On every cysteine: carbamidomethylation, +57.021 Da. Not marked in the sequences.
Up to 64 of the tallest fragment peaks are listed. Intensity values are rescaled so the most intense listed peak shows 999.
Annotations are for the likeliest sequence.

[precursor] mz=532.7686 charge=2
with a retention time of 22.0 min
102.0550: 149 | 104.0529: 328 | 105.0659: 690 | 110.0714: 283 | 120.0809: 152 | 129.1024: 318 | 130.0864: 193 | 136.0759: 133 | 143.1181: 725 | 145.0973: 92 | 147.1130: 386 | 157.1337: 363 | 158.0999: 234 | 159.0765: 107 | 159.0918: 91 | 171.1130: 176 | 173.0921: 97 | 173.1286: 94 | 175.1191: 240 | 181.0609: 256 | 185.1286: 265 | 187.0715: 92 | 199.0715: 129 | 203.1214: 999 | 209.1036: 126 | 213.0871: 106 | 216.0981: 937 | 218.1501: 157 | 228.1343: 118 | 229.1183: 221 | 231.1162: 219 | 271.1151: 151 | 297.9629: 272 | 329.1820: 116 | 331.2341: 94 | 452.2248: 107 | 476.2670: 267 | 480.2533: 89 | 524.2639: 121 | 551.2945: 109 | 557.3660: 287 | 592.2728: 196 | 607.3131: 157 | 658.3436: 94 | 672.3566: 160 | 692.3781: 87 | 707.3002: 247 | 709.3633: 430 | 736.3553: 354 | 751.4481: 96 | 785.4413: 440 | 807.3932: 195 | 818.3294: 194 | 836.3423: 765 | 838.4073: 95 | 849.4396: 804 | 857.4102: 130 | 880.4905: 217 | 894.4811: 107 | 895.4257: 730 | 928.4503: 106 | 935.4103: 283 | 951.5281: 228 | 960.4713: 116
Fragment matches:
E immonium	102.0550
M immonium	104.0529
y1-H2O	129.1024
y1-NH3	130.0864
y1	147.1130
b2-NH3	199.0715
b2	216.0981
y2	218.1501
b3	329.1820
y3	331.2341
y5	607.3131
y6-CH4SO	672.3566
y6	736.3553
y7-CH4SO	785.4413
y7	849.4396
y8-NH3	960.4713
Proposed peptide: SQLEEM[Oxidation]LAK
Match confidence: 0.99
Mods: oxidation on M6
Chemical formula: C44H77N11O17S
Bonds covered: 6 of 8
Protein match: ATP-dependent Clp protease proteolytic subunit (clpP, A0ABY3GS82)
Species: Streptomyces albidoflavus
Neutral mass: 1063.523 Da

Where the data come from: The protease used was trypsin. Recorded with HCD fragmentation (instrument: Orbitrap Exploris 480).